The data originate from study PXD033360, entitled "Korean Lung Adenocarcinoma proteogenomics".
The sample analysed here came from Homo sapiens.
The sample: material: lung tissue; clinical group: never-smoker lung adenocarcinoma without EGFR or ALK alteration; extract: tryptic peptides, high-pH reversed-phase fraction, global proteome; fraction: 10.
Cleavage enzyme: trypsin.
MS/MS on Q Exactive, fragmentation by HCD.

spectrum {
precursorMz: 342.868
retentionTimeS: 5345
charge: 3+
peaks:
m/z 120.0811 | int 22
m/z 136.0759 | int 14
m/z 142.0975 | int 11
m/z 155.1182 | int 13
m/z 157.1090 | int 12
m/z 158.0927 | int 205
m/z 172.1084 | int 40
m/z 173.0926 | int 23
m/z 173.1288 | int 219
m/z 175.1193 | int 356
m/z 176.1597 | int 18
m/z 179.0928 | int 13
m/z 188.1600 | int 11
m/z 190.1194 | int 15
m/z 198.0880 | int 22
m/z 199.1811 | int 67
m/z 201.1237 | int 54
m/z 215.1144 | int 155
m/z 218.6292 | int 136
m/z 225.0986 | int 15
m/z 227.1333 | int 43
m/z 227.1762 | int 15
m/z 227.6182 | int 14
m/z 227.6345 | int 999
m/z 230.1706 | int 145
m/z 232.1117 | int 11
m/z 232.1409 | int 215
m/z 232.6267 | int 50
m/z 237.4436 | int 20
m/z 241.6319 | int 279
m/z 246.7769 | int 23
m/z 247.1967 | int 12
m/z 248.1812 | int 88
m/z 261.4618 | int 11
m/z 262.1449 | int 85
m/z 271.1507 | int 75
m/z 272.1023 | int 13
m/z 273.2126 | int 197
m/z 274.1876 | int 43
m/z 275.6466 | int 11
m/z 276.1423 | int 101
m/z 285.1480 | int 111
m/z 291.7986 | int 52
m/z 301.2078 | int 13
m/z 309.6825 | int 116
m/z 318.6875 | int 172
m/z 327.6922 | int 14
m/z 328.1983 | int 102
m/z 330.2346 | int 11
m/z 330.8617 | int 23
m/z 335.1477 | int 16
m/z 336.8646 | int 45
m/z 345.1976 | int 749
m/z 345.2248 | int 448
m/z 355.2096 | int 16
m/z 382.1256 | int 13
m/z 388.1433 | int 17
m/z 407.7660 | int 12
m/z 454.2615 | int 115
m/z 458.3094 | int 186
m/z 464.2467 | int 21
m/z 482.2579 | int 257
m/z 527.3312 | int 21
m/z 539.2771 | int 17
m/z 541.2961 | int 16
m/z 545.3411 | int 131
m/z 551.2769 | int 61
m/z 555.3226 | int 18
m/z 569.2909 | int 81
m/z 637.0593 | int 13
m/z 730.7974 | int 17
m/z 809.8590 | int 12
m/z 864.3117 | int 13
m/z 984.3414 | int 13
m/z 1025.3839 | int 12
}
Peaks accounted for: y1-18 (157.11); y1-17 (158.09); internal SL-28 (173.13); y1 (175.12); internal LI-28 (199.18); internal SL (201.12); y2-17 (215.11); internal HS (225.10); internal LI (227.18); tag ion (230.17); y2 (232.14); b2-18^2 (232.63); b2^2 (241.63); b3-18^2 (276.14); b3^2 (285.15); y3-17 (328.20); precursor-18^3 (336.86); b1 (345.20); y3 (345.22); a2 (454.26); y4 (458.31); b2-18 (464.25); b2 (482.26); y5-18 (527.33); a3 (541.30); y5 (545.34); b3-18 (551.28); b3 (569.29)
Putative IDs:
* (+229.16)-DHSLIGR (0.75)
* (+229.16)-DHSLLGR (0.25)
I/L variants: identical fragment masses.
Measured neutral mass: 1025.582 Da